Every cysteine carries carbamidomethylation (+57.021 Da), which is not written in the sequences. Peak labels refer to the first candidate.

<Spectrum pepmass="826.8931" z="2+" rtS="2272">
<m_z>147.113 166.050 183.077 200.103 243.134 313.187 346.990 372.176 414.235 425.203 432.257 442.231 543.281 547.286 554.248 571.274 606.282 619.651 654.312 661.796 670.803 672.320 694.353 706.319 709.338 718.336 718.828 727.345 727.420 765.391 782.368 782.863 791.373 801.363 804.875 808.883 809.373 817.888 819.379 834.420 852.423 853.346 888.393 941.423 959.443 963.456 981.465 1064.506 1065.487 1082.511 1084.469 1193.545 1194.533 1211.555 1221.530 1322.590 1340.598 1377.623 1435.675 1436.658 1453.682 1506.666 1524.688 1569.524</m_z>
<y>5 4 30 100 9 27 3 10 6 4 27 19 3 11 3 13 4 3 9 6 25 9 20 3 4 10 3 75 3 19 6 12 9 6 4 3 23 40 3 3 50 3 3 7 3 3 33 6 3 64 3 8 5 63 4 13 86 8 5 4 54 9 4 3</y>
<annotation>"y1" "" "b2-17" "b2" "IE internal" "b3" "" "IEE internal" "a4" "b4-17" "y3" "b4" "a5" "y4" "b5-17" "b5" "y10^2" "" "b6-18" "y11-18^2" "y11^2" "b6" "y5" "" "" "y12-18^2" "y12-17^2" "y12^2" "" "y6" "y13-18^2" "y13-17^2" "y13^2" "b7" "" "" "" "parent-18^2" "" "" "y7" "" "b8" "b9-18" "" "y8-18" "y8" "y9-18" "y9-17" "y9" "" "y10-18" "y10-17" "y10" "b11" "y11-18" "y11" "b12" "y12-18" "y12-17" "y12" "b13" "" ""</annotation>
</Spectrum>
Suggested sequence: AQIEETESAFDREK 99%
PTMs: none | Precursor error: +1.6 ppm | Matched intensity: 93% | Cleavages seen: 13 of 13 | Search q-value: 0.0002 | Taxon: Dehalococcoides mccartyi | Precursor neutral mass: 1651.772 Da

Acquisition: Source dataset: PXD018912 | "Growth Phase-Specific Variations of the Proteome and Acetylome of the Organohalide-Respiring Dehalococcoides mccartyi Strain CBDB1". The sample analysed here came from Dehalococcoides mccartyi CBDB1. Conditions of this sample: strain: CBDB1; material: cells; medium: carbonate-buffered synthetic medium with acetate, hydrogen and 1,2,3-trichlorobenzene. Digest: trypsin.